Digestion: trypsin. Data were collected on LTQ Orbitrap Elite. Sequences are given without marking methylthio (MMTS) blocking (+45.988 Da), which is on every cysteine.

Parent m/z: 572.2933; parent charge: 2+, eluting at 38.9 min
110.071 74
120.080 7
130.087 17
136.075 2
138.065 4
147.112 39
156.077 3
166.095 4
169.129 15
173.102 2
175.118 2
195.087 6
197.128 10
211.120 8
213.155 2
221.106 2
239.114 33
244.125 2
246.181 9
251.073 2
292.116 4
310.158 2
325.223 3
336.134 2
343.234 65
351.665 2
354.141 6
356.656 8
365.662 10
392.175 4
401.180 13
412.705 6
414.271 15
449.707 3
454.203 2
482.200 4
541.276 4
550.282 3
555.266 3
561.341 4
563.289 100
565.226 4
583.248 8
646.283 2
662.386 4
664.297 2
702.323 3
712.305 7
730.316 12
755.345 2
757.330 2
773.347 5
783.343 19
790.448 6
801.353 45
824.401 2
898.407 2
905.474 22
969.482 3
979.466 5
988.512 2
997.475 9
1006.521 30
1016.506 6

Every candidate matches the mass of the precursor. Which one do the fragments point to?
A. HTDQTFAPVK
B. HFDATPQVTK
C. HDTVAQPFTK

A, i.e. HTDQTFAPVK. For the b and y ions, the match counts are 20 for A, 3 for B and 5 for C.

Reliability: very strong
Peaks accounted for: imm. H 110.071 | imm. F 120.080 | y1-NH3 130.087 | y1 147.112 | internal PV 197.128 | a2 211.120 | b2-H2O 221.106 | b2 239.114 | y2 246.181 | y3-H2O 325.223 | b3-H2O 336.134 | y3 343.234 | b3 354.141 | b6-H2O++ 356.656 | b6++ 365.662 | b7-H2O++ 392.175 | b7++ 401.180 | y4 414.271 | b8++ 449.707 | a4 454.203 | b4 482.200 | y5 561.341 | precursor-H2O++ 563.289 | b5 583.248 | y6 662.386 | a6 702.323 | b6-H2O 712.305 | b6 730.316 | b7-H2O 783.343 | y7 790.448 | b7 801.353 | b8 898.407 | y8 905.474 | a9 969.482 | b9-H2O 979.466 | y9-H2O 988.512 | b9 997.475 | y9 1006.521